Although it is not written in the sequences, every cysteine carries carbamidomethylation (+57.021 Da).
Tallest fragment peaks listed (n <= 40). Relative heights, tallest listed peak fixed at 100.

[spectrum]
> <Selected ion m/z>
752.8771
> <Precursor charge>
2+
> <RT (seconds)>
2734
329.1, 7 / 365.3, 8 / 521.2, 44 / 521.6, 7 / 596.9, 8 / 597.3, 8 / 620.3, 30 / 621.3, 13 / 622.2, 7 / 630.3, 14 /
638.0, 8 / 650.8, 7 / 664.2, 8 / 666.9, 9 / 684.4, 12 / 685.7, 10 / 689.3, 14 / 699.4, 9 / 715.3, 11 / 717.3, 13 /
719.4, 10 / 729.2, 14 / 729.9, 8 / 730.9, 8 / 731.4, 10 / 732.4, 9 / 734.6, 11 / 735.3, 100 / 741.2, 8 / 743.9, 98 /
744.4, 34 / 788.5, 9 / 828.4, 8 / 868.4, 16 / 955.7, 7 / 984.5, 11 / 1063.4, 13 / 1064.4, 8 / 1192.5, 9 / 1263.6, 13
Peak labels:
- 521.2: y4+
- 596.9: y11++
- 620.3: y5+
- 621.3: y5+ isotope
- 630.3: a7+
- 689.3: y13++
- 719.4: y6+
- 743.9: prec-H2O++
- 868.4: b9-NH3+
- 984.5: b10+
- 1192.5: y11+
- 1263.6: y12+
Rank 1: QLASGSNQVVCVSR, good, 90%
Chemical formula: C60H105N21O22S | Theoretical neutral mass: 1503.7464 Da | Bond coverage: 6 of 13 | Taxon: Prymnesium parvum | Observed mass: 1503.740 Da | Residues the ladder does not order: S4-Q8, C11-R14

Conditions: The sample analysed here came from Prymnesium parvum. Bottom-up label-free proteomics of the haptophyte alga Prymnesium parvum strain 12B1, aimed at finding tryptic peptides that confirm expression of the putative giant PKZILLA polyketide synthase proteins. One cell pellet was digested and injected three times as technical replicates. Experimental condition: strain: 12B1; material: lyophilized cell pellet; extract: tryptic peptides (urea/SDS lysate). The digestion used trypsin. The mass spectrometer used was Orbitrap Fusion, with CID as the fragmentation method. Fragment masses are of low resolution, good to about 0.5 m/z.